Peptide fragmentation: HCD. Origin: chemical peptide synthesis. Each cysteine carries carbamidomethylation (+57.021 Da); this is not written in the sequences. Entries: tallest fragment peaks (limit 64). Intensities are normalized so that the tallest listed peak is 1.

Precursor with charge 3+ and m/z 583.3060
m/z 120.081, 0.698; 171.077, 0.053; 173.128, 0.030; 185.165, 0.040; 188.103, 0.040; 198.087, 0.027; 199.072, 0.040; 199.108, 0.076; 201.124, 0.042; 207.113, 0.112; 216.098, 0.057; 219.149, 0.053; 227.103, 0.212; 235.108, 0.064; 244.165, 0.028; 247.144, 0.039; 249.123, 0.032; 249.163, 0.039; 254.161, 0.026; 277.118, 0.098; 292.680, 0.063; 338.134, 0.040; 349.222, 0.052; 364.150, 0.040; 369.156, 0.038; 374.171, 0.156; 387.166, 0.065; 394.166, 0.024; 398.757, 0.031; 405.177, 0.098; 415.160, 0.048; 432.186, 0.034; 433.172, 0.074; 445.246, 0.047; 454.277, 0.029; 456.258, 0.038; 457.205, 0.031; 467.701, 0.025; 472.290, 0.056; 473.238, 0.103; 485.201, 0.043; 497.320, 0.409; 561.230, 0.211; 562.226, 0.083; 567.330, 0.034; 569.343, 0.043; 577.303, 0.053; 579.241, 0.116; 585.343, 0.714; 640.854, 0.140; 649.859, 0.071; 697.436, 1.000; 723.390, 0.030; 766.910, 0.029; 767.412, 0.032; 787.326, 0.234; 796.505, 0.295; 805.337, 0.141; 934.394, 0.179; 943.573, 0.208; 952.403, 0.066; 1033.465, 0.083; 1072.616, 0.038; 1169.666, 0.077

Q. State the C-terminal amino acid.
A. The residue is lysine (K).

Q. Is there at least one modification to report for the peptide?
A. Modifications to report: none.

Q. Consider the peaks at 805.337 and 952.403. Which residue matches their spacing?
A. A residue mass of 147.068, that of phenylalanine (F), matches the observed gap of 147.066.

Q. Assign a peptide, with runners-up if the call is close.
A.
- QSSFEPEFVISPRPK: 0.99

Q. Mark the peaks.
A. 120.081 [Imm-F], 173.128 [int. IS-CO], 188.103 [a2], 198.087 [b2-H2O], 199.072 [b2-NH3], 199.108 [int. EP-CO], 201.124 [int. IS], 207.113 [int. SF-CO], 216.098 [b2], 219.149 [int. FV-CO], 227.103 [int. EP], 235.108 [int. SF], 244.165 [y2], 247.144 [int. FV], 249.123 [int. FE-CO], 249.163 [y4^2], 254.161 [int. PR], 277.118 [int. FE], 292.680 [y5^2], 349.222 [y6^2], 364.150 [int. SFE], 374.171 [int. FEP], 398.757 [y7^2], 432.186 [b4-H2O], 433.172 [b4-NH3], 454.277 [int. ISPR], 472.290 [y8^2], 473.238 [int. PEFV], 497.320 [y4], 561.230 [b5-H2O], 567.330 [y5-NH3], 577.303 [prec-H2O^3], 579.241 [b5], 585.343 [y10^2], 640.854 [y11-H2O^2], 649.859 [y11^2], 697.436 [y6], 723.390 [y12^2], 766.910 [y13^2], 767.412 [y13^2 iso1], 787.326 [b7-H2O], 796.505 [y7], 805.337 [b7], 934.394 [b8-H2O], 943.573 [y8], 952.403 [b8], 1033.465 [b9-H2O], 1072.616 [y9], 1169.666 [y10]

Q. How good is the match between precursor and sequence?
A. Calculation gives m/z 583.3053, hence an error of +1.2 ppm.

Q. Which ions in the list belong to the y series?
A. y2, y4, y5, y6, y7, y8, y9, y10, y11, y12 and y13.

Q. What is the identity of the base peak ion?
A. m/z 697.436 corresponds to y6, i.e. the last 6 residues (ISPRPK), charge 1+.